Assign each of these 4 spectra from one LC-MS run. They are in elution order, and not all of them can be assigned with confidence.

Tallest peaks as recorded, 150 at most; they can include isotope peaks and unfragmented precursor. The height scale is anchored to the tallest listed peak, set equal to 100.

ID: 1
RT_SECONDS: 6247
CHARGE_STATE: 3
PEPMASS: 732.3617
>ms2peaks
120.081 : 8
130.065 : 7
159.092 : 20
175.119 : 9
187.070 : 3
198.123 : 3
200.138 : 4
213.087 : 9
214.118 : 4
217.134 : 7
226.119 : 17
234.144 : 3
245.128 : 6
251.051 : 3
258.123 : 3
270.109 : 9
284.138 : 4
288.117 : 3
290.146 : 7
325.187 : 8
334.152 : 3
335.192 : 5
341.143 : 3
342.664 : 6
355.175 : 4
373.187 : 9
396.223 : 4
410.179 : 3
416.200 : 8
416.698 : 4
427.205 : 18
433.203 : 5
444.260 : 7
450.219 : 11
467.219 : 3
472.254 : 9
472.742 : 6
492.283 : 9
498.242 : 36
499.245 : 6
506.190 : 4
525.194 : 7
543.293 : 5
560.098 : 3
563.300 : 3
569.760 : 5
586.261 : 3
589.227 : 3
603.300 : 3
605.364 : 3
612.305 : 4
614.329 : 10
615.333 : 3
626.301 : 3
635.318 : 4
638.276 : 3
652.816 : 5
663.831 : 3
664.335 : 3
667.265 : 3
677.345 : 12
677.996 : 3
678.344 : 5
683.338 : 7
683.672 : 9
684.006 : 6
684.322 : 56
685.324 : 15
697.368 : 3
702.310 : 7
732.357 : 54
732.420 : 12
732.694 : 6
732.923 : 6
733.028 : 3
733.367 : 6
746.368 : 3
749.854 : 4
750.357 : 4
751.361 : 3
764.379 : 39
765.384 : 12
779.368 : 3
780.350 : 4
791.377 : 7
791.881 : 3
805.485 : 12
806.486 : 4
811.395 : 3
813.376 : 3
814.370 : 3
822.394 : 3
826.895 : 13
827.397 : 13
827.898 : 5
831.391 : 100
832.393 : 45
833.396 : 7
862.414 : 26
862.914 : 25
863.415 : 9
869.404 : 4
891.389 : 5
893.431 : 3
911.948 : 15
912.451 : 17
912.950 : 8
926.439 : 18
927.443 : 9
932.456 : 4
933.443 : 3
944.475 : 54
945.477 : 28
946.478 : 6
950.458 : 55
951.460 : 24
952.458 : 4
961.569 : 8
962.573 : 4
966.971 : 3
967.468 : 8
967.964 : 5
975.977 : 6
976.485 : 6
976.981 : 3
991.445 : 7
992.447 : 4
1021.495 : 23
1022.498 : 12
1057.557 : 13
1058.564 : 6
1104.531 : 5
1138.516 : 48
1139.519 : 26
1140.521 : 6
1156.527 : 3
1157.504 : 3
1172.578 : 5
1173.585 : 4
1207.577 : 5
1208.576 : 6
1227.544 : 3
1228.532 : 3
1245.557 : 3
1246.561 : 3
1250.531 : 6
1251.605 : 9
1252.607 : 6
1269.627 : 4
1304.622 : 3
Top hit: FPQVAAT(-h2o)GDGPDIIFWAHDR, medium; alternatively FPQVAATGD(-h2o)GPDIIFWAHDR, very low
From protein: Maltose/maltodextrin-binding periplasmic protein (malE, P0AEX9)
Protein positions: 73-92
Peak annotations (best match):
| m/z | ion |
|---|---|
| 831.391 | y6+ |
| 684.322 | y5+ |
| 944.475 | y7+ |
| 732.357 | precursor+++ |
| 1138.516 | b12+ |
| 832.393 | y6+ iso1 |
| 498.242 | y4+ |
| 945.477 | y7+ iso1 |
| 862.414 | y16++ |
| 1139.519 | b12+ iso1 |
| 862.914 | y16++ iso1 |
| 159.092 | W immonium |
| 926.439 | b10+ |
| 427.205 | y3+ |
| 226.119 | internal-PQ |
| 912.451 | y17++ iso1 |
| 685.324 | y5+ iso1 |
| 911.948 | y17++ |
| 1057.557 | y8+ |
| 826.895 | y15++ |
| 827.397 | y15++ iso1 |
| 614.329 | b6+ |
| 683.672 | y19+++ iso1 |
| 373.187 | b3+ |
| 175.119 | y1+ |
| 927.443 | b10+ iso1 |
| 213.087 | internal-PD |
| 1251.605 | b13+ |
| 270.109 | internal-DGP |
| 863.415 | y16++ iso2 |
| 472.254 | b4+ |
| 120.081 | F immonium |
| 912.950 | y17++ iso2 |
| 325.187 | internal-PQV |
| 416.200 | y6++ |
| 967.468 | y18-NH3++ |
| 217.134 | a2+ |
| 791.377 | y14++ |
| 833.396 | y6+ iso2 |
| 444.260 | a4+ |
| 290.146 | y2+ |
| 683.338 | y19+++ |
| 946.478 | y7+ iso2 |
| 732.694 | precursor+++ iso1 |
| 976.485 | y18++ iso1 |
| 245.128 | b2+ |
| 499.245 | y4+ iso1 |
| 975.977 | y18++ |
| 342.664 | y5++ |
| 684.006 | y19+++ iso2 |
| 1058.564 | y8+ iso1 |
| 1252.607 | b13+ iso1 |
| 1140.521 | b12+ iso2 |
| 472.742 | y7++ |
| 733.367 | precursor+++ iso3 |
| 967.964 | y18-NH3++ iso1 |
| 543.293 | b5+ |
| 1172.578 | y9+ |
| 827.898 | y15++ iso2 |
| 355.175 | b3-H2O+ |
| 416.698 | y6++ iso1 |
| 1173.585 | y9+ iso1 |
| 396.223 | internal-PQVA |
| 1269.627 | y10+ |
| 749.854 | y13++ |
| 635.318 | y10++ |
| 750.357 | y13++ iso1 |
| 813.376 | y6-H2O+ |
| 966.971 | y18-H2O++ |
| 410.179 | y3-NH3+ |
| 733.028 | precursor+++ iso2 |
| 664.335 | y11++ iso1 |
| 663.831 | y11++ |
| 697.368 | b7+ |
| 791.881 | y14++ iso1 |
| 615.333 | b6+ iso1 |
| 258.123 | internal-WA |
| 976.981 | y18++ iso2 |
| 198.123 | internal-PQ-CO |
| 334.152 | y5-NH3++ |

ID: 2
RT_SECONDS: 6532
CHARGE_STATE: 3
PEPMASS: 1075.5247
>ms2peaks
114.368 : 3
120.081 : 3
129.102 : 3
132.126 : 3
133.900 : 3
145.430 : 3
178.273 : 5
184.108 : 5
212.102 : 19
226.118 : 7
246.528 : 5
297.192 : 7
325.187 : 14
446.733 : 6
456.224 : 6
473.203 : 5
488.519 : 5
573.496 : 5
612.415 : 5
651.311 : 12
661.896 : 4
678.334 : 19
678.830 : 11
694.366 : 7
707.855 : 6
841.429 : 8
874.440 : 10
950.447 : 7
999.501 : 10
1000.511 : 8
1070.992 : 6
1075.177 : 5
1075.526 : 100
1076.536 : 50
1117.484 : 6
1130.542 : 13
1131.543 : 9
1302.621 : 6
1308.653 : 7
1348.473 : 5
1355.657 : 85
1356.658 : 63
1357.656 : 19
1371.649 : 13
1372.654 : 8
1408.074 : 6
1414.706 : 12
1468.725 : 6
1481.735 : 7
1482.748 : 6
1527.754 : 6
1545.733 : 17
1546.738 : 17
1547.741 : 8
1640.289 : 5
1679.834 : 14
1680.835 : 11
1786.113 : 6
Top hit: IAATMENAQK(cam)GEIMPNIPQMSAFWYAVR, very low; alternatively (cam)-IAATMENAQKGEIMPNIPQMSAFWYAVR, very low; alternatively IAATME(cam)NAQKGEIMPNIPQMSAFWYAVR, very low; alternatively IAATMENAQKGE(cam)IMPNIPQMSAFWYAVR, very low
Peak annotations (best match):
| m/z | ion |
|---|---|
| 1075.526 | precursor+++ |
| 1355.657 | y11+ |
| 1356.658 | y11+ iso1 |
| 212.102 | internal-PN |
| 678.334 | y11++ |
| 1357.656 | y11+ iso2 |
| 1545.733 | b14+ |
| 1546.738 | b14+ iso1 |
| 325.187 | internal-PNI |
| 1679.834 | y14+ |
| 1130.542 | y9+ |
| 651.311 | b12++ |
| 1414.706 | b13+ |
| 678.830 | y11++ iso1 |
| 1680.835 | y14+ iso1 |
| 999.501 | y8+ |
| 1131.543 | y9+ iso1 |
| 1547.741 | b14+ iso2 |
| 841.429 | y6+ |
| 1000.511 | y8+ iso1 |
| 694.366 | y5+ |
| 226.118 | internal-PQ |
| 456.224 | internal-IMPN |
| 1468.725 | y12+ |
| 707.855 | b13++ |
| 184.108 | internal-PN-CO |
| 120.081 | F immonium |

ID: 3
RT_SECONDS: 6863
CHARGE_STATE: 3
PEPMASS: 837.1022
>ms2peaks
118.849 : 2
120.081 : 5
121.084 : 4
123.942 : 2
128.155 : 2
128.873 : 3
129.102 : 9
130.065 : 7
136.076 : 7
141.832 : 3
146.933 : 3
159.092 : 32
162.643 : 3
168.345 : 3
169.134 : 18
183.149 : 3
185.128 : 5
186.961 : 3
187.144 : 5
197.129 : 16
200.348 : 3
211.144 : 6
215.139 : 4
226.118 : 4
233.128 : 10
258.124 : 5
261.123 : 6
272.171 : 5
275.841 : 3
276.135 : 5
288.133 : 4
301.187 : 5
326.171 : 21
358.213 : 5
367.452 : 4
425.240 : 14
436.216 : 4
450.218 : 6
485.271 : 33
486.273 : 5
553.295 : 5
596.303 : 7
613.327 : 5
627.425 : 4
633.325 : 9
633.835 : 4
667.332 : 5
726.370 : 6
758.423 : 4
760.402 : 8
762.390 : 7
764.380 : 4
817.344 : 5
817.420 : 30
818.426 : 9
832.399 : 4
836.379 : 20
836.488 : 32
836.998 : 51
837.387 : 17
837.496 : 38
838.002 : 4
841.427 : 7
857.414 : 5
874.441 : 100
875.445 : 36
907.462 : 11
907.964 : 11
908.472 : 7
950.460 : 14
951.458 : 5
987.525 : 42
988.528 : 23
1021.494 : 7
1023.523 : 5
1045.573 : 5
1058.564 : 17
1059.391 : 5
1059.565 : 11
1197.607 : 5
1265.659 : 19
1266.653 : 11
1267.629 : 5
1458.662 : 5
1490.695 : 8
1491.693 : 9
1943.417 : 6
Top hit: (+26)-AVEVQNKPMIEWALGGFQPSGPK, fairly high
From protein: DNA (cytosine-5)-methyltransferase 3A (DNMT3A, Q9Y6K1)
Protein positions: 398-420
Peak annotations:
| m/z | ion |
|---|---|
| 874.441 | y9+ |
| 987.525 | y10+ |
| 875.445 | y9+ iso1 |
| 485.271 | y5+ |
| 159.092 | W immonium |
| 817.420 | y8+ |
| 988.528 | y10+ iso1 |
| 326.171 | b3+ |
| 1265.659 | b11+ |
| 169.134 | a2+ |
| 1058.564 | y11+ |
| 197.129 | b2+ |
| 425.240 | b4+ |
| 1059.565 | y11+ iso1 |
| 1266.653 | b11+ iso1 |
| 818.426 | y8+ iso1 |
| 633.325 | b11++ |
| 129.102 | y1-H2O+ |
| 760.402 | y7+ |
| 596.303 | y6-NH3+ |
| 726.370 | b12++ |
| 613.327 | y6+ |
| 1023.523 | b9+ |
| 120.081 | F immonium |
| 857.414 | y9-NH3+ |
| 301.187 | y3+ |
| 486.273 | y5+ iso1 |
| 1197.607 | y22-H2O++ |
| 185.128 | internal-AL |
| 258.124 | internal-WA |
| 553.295 | b5+ |
| 276.135 | internal-FQ |
| 667.332 | b6+ |
| 226.118 | internal-QP |

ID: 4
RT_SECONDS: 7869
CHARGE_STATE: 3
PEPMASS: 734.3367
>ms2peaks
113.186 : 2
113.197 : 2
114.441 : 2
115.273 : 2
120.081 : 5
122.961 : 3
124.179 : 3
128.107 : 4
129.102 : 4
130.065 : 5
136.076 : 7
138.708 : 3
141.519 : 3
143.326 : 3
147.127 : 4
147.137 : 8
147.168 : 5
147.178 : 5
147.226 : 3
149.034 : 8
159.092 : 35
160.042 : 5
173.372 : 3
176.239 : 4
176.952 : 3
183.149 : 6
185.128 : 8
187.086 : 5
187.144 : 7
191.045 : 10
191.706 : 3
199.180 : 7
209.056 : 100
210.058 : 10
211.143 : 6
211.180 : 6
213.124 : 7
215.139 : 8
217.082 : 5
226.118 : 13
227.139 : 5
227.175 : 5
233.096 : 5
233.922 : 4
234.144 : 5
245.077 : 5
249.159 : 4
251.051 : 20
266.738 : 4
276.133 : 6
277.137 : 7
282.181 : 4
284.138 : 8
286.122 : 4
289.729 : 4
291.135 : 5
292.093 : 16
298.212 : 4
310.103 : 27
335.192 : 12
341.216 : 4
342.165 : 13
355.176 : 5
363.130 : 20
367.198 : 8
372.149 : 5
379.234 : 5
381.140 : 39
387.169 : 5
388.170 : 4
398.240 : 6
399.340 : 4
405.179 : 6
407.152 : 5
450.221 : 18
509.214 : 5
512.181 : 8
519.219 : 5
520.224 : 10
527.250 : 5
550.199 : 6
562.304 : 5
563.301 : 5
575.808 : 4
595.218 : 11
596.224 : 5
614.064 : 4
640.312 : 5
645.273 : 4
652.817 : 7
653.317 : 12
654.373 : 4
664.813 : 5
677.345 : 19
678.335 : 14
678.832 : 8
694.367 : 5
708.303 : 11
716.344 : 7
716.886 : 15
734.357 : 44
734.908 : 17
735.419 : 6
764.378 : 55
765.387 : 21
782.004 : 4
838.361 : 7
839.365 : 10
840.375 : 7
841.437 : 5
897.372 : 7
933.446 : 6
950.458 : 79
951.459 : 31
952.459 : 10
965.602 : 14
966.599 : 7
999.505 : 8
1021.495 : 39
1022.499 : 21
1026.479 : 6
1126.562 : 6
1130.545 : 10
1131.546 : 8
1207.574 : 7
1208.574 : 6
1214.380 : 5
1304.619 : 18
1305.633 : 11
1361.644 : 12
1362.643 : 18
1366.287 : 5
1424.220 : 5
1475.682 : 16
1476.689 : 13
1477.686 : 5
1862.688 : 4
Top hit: GETAMTINGPWAWSNIDTSK plus a sodium ion in place of a proton (+21.982 Da), site not determined, fairly high
From protein: Maltose/maltodextrin-binding periplasmic protein (malE, P0AEX9)
Protein positions: 246-265
Peak annotations:
| m/z | ion |
|---|---|
| 209.056 | b2+ |
| 950.458 | y8+ |
| 764.378 | y7+ |
| 1021.495 | y9+ |
| 381.140 | b4+ |
| 159.092 | y3-H2O++ |
| 951.459 | y8+ iso1 |
| 310.103 | b3+ |
| 765.387 | y7+ iso1 |
| 1022.499 | y9+ iso1 |
| 363.130 | b4-H2O+ |
| 677.345 | y6+ |
| 1304.619 | y11+ |
| 1362.643 | y12+ iso1 |
| 450.221 | y4+ |
| 1475.682 | y13+ |
| 292.093 | b3-H2O+ |
| 1476.689 | y13+ iso1 |
| 1361.644 | y12+ |
| 335.192 | y3+ |
| 708.303 | b7-H2O+ |
| 595.218 | b6-H2O+ |
| 952.459 | y8+ iso2 |
| 191.045 | b2-H2O+ |
| 210.058 | b2+ iso1 |
| 512.181 | b5+ |
| 215.139 | internal-TI |
| 284.138 | internal-PW |
| 652.817 | y11++ |
| 1207.574 | y10+ |
| 897.372 | b9+ |
| 187.144 | internal-TI-CO |
| 1208.574 | y10+ iso1 |
| 933.446 | y8-NH3+ |
| 405.179 | internal-TAMT |
| 1477.686 | y13+ iso2 |
| 217.082 | internal-DT |
| 355.176 | internal-PWA |
| 563.301 | y5+ |
| 596.224 | b6-H2O+ iso1 |
| 234.144 | y2+ |
| 233.096 | internal-MT |
| 129.102 | y1-H2O+ |

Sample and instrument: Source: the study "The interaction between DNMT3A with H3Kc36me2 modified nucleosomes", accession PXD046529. Organism(s): Homo sapiens. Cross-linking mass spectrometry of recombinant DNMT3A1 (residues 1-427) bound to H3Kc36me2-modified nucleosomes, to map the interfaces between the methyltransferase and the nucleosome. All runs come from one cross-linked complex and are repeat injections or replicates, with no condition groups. Experimental condition: material: recombinant DNMT3A1 (1-427) in complex with H3Kc36me2 nucleosomes; treatment: EDC/sulfo-NHS cross-linking; extract: gel bands above DNMT3A1 1-427, tryptic digest. Peptides were produced with trypsin as the protease. MS/MS acquired on Orbitrap Fusion Lumos.